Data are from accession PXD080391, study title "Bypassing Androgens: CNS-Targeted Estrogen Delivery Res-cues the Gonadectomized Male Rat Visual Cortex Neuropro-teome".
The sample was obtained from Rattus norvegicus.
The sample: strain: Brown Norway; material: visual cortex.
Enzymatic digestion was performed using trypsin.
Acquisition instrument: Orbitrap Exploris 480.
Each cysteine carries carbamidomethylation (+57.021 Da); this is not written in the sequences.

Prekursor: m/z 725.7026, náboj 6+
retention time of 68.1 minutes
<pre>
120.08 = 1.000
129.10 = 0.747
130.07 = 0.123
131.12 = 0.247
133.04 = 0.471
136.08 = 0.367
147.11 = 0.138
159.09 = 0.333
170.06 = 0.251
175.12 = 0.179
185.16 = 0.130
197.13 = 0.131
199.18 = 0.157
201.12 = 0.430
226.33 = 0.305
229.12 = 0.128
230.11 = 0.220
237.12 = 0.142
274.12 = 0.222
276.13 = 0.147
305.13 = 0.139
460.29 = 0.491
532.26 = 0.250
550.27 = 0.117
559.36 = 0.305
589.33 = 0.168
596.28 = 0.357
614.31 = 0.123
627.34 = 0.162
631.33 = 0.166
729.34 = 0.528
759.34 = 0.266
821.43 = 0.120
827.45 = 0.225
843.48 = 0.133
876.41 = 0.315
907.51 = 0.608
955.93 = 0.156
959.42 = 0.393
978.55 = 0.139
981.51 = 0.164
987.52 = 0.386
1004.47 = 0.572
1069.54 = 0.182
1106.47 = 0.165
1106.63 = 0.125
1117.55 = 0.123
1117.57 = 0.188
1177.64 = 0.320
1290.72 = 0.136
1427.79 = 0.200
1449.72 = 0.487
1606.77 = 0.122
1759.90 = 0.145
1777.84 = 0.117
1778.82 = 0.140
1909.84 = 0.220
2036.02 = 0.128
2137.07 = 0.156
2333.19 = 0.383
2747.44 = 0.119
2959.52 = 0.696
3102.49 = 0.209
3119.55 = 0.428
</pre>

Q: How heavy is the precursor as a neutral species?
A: 4348.172 Da, which is the difference m/z − 1.00728 multiplied by 6.

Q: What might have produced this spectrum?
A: DLKQEDFQLLCPDGTKKPVTEFATCHLAQAPNHVVVSR
Certainty: 99%

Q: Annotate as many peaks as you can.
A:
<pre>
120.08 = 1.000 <imm(F)>
129.10 = 0.747 <?>
130.07 = 0.123 <?>
131.12 = 0.247 <?>
133.04 = 0.471 <imm(C(cam))>
136.08 = 0.367 <?>
147.11 = 0.138 <?>
159.09 = 0.333 <?>
170.06 = 0.251 <?>
175.12 = 0.179 <y1>
185.16 = 0.130 <?>
197.13 = 0.131 <int. PV>
199.18 = 0.157 <?>
201.12 = 0.430 <a2>
226.33 = 0.305 <?>
229.12 = 0.128 <b2>
230.11 = 0.220 <?>
237.12 = 0.142 <?>
274.12 = 0.222 <int. LC>
276.13 = 0.147 <int. FQ>
305.13 = 0.139 <?>
460.29 = 0.491 <y4>
532.26 = 0.250 <?>
550.27 = 0.117 <?>
559.36 = 0.305 <y5>
589.33 = 0.168 <y11(2+)>
596.28 = 0.357 <?>
614.31 = 0.123 <b5>
627.34 = 0.162 <int. PDGTKK>
631.33 = 0.166 <?>
729.34 = 0.528 <b6>
759.34 = 0.266 <?>
821.43 = 0.120 <?>
827.45 = 0.225 <?>
843.48 = 0.133 <?>
876.41 = 0.315 <b7>
907.51 = 0.608 <y8>
955.93 = 0.156 <?>
959.42 = 0.393 <?>
978.55 = 0.139 <y9>
981.51 = 0.164 <?>
987.52 = 0.386 <?>
1004.47 = 0.572 <b8>
1069.54 = 0.182 <?>
1106.47 = 0.165 <?>
1106.63 = 0.125 <?>
1117.55 = 0.123 <b9>
1117.57 = 0.188 <?>
1177.64 = 0.320 <y11>
1290.72 = 0.136 <y12>
1427.79 = 0.200 <y13>
1449.72 = 0.487 <?>
1606.77 = 0.122 <?>
1759.90 = 0.145 <y16>
1777.84 = 0.117 <?>
1778.82 = 0.140 <?>
1909.84 = 0.220 <?>
2036.02 = 0.128 <y18>
2137.07 = 0.156 <y19>
2333.19 = 0.383 <y21>
2747.44 = 0.119 <y25>
2959.52 = 0.696 <y27>
3102.49 = 0.209 <?>
3119.55 = 0.428 <y28>
</pre>

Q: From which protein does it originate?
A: Serotransferrin (Tf, P12346), residues 572 to 609; number of other genes with the same peptide: 1.

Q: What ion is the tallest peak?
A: That's imm(F) at m/z 120.08, in other words the immonium ion of phenylalanine.

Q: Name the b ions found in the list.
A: b2, b5, b6, b7, b8 and b9.